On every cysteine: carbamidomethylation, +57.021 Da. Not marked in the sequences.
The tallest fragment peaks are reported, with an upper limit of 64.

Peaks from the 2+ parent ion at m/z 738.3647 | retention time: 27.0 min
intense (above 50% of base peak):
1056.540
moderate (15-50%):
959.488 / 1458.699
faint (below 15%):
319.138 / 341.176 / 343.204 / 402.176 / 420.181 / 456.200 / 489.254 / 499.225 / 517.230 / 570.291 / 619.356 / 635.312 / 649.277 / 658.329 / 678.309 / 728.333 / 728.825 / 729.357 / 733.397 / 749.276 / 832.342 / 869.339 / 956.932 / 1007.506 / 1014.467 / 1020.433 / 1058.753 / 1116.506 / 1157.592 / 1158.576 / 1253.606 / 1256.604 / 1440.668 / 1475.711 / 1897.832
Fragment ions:
319.138 b3
343.204 y3
402.176 b4-H2O
420.181 b4
499.225 b5-H2O
517.230 b5
570.291 y10-H2O²⁺
619.356 y5
729.357 p-H2O²⁺
733.397 y6
959.488 y8
1020.433 b9
1056.540 y9
1116.506 b10-NH3
1157.592 y10
1253.606 y11-H2O
1475.711 p
Leading candidate: GFNTPPENYLPAR [99%]
Modified residues: none
Formula: C67H98N18O20
Theoretical neutral mass: 1474.7205 Da
Backbone bonds with an ion: 7 of 12
Protein's organism: Periconia digitata
Precursor neutral mass: 1474.715 Da
Order not fixed by the main ion series: G1-N3, P6-E7, P11-R13

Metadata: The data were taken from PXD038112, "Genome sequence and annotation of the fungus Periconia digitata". The specimen is from Periconia digitata. Sample conditions: strain: Y3 (CNCM I-4278); material: mycelium. Peptides were produced with trypsin as the protease. Acquisition was done on timsTOF Pro.